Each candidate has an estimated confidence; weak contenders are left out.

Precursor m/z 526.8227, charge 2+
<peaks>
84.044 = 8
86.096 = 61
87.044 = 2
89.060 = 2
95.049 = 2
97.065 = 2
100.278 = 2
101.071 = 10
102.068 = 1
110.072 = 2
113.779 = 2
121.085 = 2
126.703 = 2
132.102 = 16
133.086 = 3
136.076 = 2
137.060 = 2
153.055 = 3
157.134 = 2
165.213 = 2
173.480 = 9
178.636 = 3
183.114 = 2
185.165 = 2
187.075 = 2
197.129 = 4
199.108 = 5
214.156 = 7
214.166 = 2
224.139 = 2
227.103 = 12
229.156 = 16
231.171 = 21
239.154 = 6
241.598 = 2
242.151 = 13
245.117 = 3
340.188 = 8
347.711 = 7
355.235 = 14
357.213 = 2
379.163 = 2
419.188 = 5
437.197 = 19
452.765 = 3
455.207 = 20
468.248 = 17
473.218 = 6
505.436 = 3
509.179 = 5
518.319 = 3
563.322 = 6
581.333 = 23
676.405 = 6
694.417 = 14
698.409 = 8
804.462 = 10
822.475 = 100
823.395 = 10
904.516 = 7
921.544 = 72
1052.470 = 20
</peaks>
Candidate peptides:
  QLLPELQVI [high]
Mods: none
Calculated mass: 1051.6277 Da
Precursor mass error: +2.9 ppm
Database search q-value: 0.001
Protein's organism: Homo sapiens
Precursor neutral mass: 1051.631 Da
Assigned peaks: 132.102 [y1]; 231.171 [y2]; 698.409 [y6]; 242.151 [b2]; 355.235 [b3]; 581.333 [b5]; 694.417 [b6]; 822.475 [b7]; 921.544 [b8]; 224.139 [b2-H2O]; 563.322 [b5-H2O]; 676.405 [b6-H2O]; 804.462 [b7-H2O]; 904.516 [b8-NH3]; 101.071 [a1]; 214.156 [a2]; 199.108 [PE-CO internal]; 227.103 [PE internal]; 340.188 [LPE internal]; 468.248 [PELQ internal]; 84.044 [imm(E-H2O)]; 86.096 [imm(L/I)]

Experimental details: Species: Homo sapiens. The spectra come from peptides that were not subjected to protease digestion. MS used: Orbitrap Fusion.